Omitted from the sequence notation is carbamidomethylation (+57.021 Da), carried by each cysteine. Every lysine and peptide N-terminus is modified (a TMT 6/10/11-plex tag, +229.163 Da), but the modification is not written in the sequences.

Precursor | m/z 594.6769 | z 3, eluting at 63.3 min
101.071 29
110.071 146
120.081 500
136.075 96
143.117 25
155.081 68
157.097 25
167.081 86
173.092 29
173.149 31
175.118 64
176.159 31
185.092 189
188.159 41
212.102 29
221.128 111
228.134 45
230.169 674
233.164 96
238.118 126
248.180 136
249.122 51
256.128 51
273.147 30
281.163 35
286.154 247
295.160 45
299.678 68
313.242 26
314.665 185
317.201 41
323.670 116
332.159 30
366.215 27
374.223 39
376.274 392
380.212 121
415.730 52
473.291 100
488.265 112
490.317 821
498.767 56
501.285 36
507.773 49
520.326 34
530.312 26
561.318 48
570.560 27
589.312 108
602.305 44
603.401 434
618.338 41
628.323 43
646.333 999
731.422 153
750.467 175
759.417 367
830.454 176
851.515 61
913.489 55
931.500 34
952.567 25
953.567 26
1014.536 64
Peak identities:
120.081  imm(F)
155.081  AT-18 internal
173.092  AT internal
221.128  TF-28 internal
228.134  IN internal
230.169  tag ion
249.122  TF internal
317.201  b1
374.223  b2
376.274  y1
473.291  y2-17
488.265  b3
490.317  y2
561.318  a4
589.312  b4
603.401  y3
618.338  a5
628.323  b5-18
646.333  b5
731.422  a6
750.467  y4
759.417  b6
830.454  b7
851.515  y5
913.489  b8-18
931.500  b8
952.567  y6
953.567  y6+i
1014.536  b9-18
Best candidate: SGNTGIATTFINK (confidence 99%)
Modifications: only the fixed ones; Error: -0.0 ppm; Matched intensity: 70%; Bond coverage: 12 of 12; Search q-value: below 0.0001; From protein: Probable ATP-dependent RNA helicase DDX41 (Ddx41, Q91VN6); Measured neutral mass: 1781.009 Da; Residues the ladder does not order: none

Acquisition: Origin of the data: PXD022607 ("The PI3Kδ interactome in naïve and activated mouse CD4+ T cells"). The sample material stems from Mus musculus. Sample details: material: CD4+ T cell blasts; extract: streptavidin affinity purification; mixed: p110δ-AviTag vs control pull-down, unstimulated vs TCR-stimulated. Proteins were digested with trypsin. Mass spectrometer: Q Exactive Plus. Fragmentation method: HCD.